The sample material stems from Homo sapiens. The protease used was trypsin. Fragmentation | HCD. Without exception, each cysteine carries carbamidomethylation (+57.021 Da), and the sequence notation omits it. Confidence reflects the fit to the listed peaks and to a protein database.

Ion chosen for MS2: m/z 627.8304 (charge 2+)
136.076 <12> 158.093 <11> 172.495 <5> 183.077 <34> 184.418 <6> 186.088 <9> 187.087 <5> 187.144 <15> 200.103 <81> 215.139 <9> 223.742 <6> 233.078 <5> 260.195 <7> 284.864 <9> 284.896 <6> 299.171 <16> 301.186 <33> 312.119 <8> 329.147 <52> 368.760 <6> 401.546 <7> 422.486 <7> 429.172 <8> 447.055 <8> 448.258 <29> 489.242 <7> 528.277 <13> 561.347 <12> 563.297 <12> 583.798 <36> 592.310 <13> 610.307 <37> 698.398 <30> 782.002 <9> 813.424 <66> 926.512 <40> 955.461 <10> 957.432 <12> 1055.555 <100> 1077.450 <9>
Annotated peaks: 301.186 y(3), 448.258 y(4), 561.347 y(5), 698.398 y(6), 813.424 y(7), 926.512 y(8), 1055.555 y(9), 528.277 y(9) 2+, 592.310 y(10) 2+, 200.103 b(2), 329.147 b(3), 583.798 y(10)-NH3 2+, 183.077 b(2)-NH3, 312.119 b(3)-NH3
Proposed peptide: AQEIN(deam)HLFGPK 0.99
PTMs: deamidation on N5
Molecular formula: C57H87N15O17
Intensity explained: 68%
Backbone bonds with an ion: 8 of 10
From protein: Aspartoacylase (ASPA, P45381)
Residues: 93-103
Protein's organism: Homo sapiens
Neutral mass: 1253.646 Da
Stretches of unproven order: G9-K11